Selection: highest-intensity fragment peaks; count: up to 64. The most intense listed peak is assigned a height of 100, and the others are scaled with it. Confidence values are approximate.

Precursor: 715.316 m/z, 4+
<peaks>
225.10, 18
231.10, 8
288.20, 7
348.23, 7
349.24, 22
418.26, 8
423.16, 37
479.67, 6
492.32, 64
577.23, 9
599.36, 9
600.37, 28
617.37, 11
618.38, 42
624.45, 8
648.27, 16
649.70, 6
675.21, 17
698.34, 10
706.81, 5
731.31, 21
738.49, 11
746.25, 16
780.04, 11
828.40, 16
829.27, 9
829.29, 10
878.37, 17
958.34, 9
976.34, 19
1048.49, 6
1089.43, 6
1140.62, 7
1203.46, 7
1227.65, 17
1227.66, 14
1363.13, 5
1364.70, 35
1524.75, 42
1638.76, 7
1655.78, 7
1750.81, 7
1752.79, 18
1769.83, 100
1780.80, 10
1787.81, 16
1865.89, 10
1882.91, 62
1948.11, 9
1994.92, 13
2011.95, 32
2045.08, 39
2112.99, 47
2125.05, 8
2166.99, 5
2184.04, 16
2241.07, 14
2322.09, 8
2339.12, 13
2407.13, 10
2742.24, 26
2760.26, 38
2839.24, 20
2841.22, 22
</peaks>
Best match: HSES(+79.97)PGATELNMC(+57.02)HSNC(+57.02)QNK(+4.03)PTLR(+6.02)
Confidence: 98%
PTMs: phosphorylation on S4, carbamidomethylation on C13, carbamidomethylation on C17, a SILAC label on K20 and a heavy SILAC label on R24 | Elemental formula: C104[13C]6H175[2H]4N38O43PS3 | Intensity explained: 64% | Backbone bonds with an ion: 16 of 23 | Order not fixed by the main ion series: H1-S2, E3-S4, N16-Q18, P21-R24
Peak assignments:
* 1769.83 = y14
* 492.32 = y4
* 1882.91 = y15
* 2112.99 = y17
* 1524.75 = y12
* 423.16 = b4-98
* 1364.70 = y11
* 2011.95 = y16
* 976.34 = b9
* 1752.79 = y14-17
* 225.10 = b2
* 1227.65 = y10
* 878.37 = b9-98
* 675.21 = b6
* 828.40 = y13(2+)
* 2184.04 = y18
* 648.27 = b7-98
* 746.25 = b7
* 2241.07 = y19
* 1994.92 = y16-17
* 780.04 = y20(3+)
* 738.49 = y6
* 829.29 = b8-18
* 2407.13 = y21-98
* 1865.89 = y15-17
* 958.34 = b9-18
* 577.23 = b6-98
* 231.10 = int. TE
* 624.45 = y5
* 1203.46 = b11
* 1140.62 = y9
* 1638.76 = y13-17
* 1655.78 = y13
* 1048.49 = y17-17(2+)
* 1089.43 = b10
* 479.67 = b9-18(2+)
* 2166.99 = y18-17

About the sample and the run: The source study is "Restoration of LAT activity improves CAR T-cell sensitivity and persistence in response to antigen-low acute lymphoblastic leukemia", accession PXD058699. In terms of species, the sample is from Homo sapiens. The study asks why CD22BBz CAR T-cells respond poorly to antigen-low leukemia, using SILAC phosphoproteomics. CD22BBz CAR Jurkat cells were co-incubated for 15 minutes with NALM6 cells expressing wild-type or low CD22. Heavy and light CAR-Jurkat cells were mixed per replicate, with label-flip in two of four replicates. Proteins were cut into peptides with trypsin. The measurements were made on Q Exactive HF-X. Where isotope peaks gave a fragment's charge, it was converted to its singly charged m/z.